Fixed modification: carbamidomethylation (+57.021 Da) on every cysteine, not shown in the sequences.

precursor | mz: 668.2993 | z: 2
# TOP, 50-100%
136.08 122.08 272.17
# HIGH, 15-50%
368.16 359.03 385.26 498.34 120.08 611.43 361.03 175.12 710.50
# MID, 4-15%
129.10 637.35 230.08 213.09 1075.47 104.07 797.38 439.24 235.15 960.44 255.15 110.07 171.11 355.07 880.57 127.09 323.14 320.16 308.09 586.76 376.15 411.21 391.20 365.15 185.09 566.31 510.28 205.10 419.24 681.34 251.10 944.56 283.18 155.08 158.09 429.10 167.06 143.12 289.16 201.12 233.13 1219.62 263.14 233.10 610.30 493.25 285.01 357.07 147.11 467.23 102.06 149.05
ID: YPDYCAFFPR
Reliability: near certain
Other candidates: nothing close
Mods: only the fixed ones
Monoisotopic mass: 1334.5754 Da
Error: +6.5 ppm
Intensity explained: 35%
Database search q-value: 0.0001
Organism: Ixodes scapularis
Precursor neutral mass: 1334.584 Da
Order taken from the database: none
Ion assignments: 120.08: immonium F, 136.08: immonium Y, 158.09: y1-NH3, 175.12: y1, 233.13: a2, 255.15: y2-NH3, 272.17: y2, 376.15: b3, 419.24: y3, 566.31: y4, 586.76: y9^2, 637.35: y5, 797.38: y6, 960.44: y7, 1075.47: y8
Probable co-eluting peptide: GGDYSM(+15.99)VILLPR/2 at m/z 668.86, with 230.08: b3, 385.26: y3, 498.34: y4, 611.43: y5, 944.56: y8

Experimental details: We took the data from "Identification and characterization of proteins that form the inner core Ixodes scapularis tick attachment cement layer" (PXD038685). Species in the dataset: Ixodes scapularis and Oryctolagus cuniculus. Recorded for this sample: extract: urea protein extract, trypsin digest. The proteins underwent trypsin digestion. Measured on Q Exactive HF.